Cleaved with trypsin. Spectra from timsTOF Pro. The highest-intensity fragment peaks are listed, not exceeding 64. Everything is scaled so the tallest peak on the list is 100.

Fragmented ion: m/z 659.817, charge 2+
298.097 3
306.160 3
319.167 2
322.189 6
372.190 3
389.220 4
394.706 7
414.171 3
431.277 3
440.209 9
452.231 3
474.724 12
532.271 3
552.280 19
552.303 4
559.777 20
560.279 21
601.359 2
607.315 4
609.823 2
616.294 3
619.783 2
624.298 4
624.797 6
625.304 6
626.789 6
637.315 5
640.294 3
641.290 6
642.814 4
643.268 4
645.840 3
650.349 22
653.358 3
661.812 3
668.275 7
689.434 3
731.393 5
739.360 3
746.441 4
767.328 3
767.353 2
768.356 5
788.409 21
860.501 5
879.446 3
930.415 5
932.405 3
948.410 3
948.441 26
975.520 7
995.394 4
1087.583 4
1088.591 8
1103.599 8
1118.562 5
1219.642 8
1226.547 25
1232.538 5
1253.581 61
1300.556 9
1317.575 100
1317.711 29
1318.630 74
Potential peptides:
- AEGIC[Carbamidomethyl]HVYVDR: 0.99
Mods: carbamidomethylation on C5
Theoretical neutral mass: 1317.6136 Da
Matched intensity: 35%
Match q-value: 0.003
Termini: one end was not made by the enzyme
Ion assignments: 372.190 is y3-NH3, 389.220 is y3, 394.706 is y6++, 474.724 is y7++, 552.280 is y4, 559.777 is y9++, 560.279 is y9++ 13C, 624.298 is y10++, 624.797 is y10++ 13C, 625.304 is y10++ 13C2, 739.360 is a7, 767.353 is b7, 788.409 is y6, 930.415 is b8, 948.441 is y7, 1318.630 is parent